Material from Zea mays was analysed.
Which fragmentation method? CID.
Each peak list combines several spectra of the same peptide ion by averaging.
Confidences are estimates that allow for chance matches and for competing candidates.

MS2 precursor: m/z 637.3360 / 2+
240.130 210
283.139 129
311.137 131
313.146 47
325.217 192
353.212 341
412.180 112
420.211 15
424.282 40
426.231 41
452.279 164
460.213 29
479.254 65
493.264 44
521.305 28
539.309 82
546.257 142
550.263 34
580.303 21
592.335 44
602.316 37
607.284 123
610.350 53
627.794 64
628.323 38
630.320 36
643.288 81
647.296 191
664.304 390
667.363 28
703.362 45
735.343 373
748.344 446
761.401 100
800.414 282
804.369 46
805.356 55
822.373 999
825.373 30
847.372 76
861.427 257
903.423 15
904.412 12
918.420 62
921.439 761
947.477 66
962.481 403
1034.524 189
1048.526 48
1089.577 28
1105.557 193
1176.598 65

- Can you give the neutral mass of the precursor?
  It is 1272.657 Da, since (m/z − 1.00728) × 2 gives that value.

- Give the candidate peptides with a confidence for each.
  PAAIVSAGGGFGGGR (prob. 0.99)

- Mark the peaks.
  y10 at 822.373, y11 at 921.439, y8 at 664.304, y9 at 735.343, b4 at 353.212, b3 at 240.130, y13 at 1105.557, a4 at 325.217, y12 at 1034.524, b5 at 452.279, y7 at 607.284, b6 at 539.309, y14 at 1176.598, y10-17 at 805.356, b7 at 610.350, y10-18 at 804.369, b7-18 at 592.335, a5 at 424.282, p-18^2+ at 628.323, y6 at 550.263, b6-18 at 521.305, b8 at 667.363, y11-18 at 903.423, y11-17 at 904.412

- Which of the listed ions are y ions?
  y6, y7, y8, y9, y10, y11, y12, y13 and y14.

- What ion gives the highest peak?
  The m/z 822.373 peak is y10, meaning the last 10 residues (SAGGGFGGGR), charge 1+.

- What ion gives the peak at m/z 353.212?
  The m/z 353.212 peak is b4, meaning the first 4 residues (PAAI), charge 1+.

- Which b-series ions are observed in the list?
  b3, b4, b5, b6, b7 and b8.